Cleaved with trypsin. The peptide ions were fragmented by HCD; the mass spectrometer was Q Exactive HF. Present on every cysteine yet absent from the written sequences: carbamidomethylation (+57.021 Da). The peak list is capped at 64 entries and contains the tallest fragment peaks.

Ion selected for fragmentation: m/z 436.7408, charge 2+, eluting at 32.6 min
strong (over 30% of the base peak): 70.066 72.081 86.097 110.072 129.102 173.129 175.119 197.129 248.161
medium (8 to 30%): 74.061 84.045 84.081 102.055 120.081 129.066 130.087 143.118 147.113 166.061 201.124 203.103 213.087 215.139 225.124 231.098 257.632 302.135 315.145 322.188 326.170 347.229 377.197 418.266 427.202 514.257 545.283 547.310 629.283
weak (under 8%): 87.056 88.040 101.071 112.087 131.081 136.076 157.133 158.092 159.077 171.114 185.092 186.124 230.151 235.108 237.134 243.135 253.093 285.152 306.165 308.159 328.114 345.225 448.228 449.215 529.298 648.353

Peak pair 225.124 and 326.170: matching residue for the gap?
gap=101.046; residue=threonine (T); residue mass=101.048

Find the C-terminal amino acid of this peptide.
K (lysine).

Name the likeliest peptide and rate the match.
[Gln->pyro-Glu]-QITEAVTK, secure

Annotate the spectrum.
147.113 (y1), 248.161 (y2), 347.229 (y3), 418.266 (y4), 547.310 (y5), 648.353 (y6), 225.124 (b2), 326.170 (b3), 129.102 (y1-H2O), 130.087 (y1-NH3), 230.151 (y2-H2O), 201.124 (y4-NH3 2+), 529.298 (y5-H2O), 308.159 (b3-H2O), 84.045 (a1), 197.129 (a2), 302.135 (int(TEA)), 72.081 (imm. V), 74.061 (imm. T), 84.081 (imm. K-NH3), 86.097 (imm. L/I), 101.071 (imm. Q), 102.055 (imm. E)